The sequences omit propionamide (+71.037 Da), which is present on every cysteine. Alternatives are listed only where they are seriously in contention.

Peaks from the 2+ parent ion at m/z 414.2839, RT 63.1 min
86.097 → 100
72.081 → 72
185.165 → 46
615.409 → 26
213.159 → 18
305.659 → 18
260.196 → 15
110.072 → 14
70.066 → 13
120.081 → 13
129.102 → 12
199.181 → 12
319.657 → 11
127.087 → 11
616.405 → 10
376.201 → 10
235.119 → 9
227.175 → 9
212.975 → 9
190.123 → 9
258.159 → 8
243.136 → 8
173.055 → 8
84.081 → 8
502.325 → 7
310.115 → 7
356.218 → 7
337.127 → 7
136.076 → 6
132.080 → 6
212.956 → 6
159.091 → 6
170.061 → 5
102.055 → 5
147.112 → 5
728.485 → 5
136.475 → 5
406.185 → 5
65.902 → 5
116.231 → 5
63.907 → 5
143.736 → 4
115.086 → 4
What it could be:
  VLLLELK, secure
PTMs: none; Elemental formula: C40H74N8O10; Mass error: +0.6 ppm; Share of listed intensity explained: 61%; Bonds covered: 5 of 6; Source protein: Protein phosphatase 1 regulatory inhibitor subunit 16B (PPP1R16B, Q95N27); Taxon: Bos taurus; Residues whose order the peaks leave open: L4-E5
Ions assigned: imm V 72.081, imm K-NH3 84.081, imm L/I 86.097, imm E 102.055, y1-H2O 129.102, y1 147.112, a2 185.165, int(LL-CO) 199.181, b2 213.159, int(LL) 227.175, y2 260.196, int(LLE) 356.218, y4 502.325, y5 615.409, y6 728.485

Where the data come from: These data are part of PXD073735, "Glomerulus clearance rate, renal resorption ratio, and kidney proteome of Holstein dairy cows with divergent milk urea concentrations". Species sampled: Bos taurus. Sample details: strain: German Holstein; material: kidney cortex and medulla; medium: total mixed ration, 15% crude protein. Digest: trypsin. These spectra were measured on Q Exactive HF.